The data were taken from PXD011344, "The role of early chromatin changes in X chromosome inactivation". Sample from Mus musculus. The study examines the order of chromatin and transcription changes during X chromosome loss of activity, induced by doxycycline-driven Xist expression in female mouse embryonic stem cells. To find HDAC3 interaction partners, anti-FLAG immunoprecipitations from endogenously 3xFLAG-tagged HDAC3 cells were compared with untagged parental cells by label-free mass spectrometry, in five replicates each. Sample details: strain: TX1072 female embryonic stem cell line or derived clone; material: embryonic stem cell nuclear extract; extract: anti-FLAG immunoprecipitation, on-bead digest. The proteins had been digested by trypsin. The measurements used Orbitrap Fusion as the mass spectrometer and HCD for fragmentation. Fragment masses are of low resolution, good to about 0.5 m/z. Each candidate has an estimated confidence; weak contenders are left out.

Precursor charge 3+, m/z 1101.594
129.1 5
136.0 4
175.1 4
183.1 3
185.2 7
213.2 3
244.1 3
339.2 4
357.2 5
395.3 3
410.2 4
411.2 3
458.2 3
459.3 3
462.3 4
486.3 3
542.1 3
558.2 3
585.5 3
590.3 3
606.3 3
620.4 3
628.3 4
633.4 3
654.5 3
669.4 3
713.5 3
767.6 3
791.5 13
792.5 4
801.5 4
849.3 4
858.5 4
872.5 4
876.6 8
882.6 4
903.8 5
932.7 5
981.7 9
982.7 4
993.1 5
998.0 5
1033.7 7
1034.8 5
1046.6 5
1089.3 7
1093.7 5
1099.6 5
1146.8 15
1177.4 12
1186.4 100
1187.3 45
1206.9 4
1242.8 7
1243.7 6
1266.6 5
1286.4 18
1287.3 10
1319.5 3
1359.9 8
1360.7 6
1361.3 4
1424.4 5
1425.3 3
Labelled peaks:
y(1): 175.1
a(2): 185.2
b(2): 213.2
b(4)-H2O: 339.2
b(4): 357.2
y(3): 462.3
b(6): 585.5
a(8) or y(22) 3+: 791.5
y(7)-H2O: 872.5
y(16) 2+: 876.6
b(9): 932.7
y(18) 2+: 981.7
y(20) 2+: 1089.3
y(22)-H2O 2+ or y(22)-NH3 2+: 1177.4
y(22) 2+: 1186.4
y(23) 2+: 1242.8
y(24) 2+: 1286.4
y(25) 2+: 1359.9
y(26) 2+: 1424.4
Proposed peptide: VLGSVEFSLPPSQPLPAGTSPIHTSLLDMRR (99%)
PTMs: none | Calculated monoisotopic mass: 3301.7493 Da | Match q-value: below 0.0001 | Residues whose order the peaks leave open: V1-L2, G3-S4, S12-Q13, P14-L15, P16-D28, M29-R30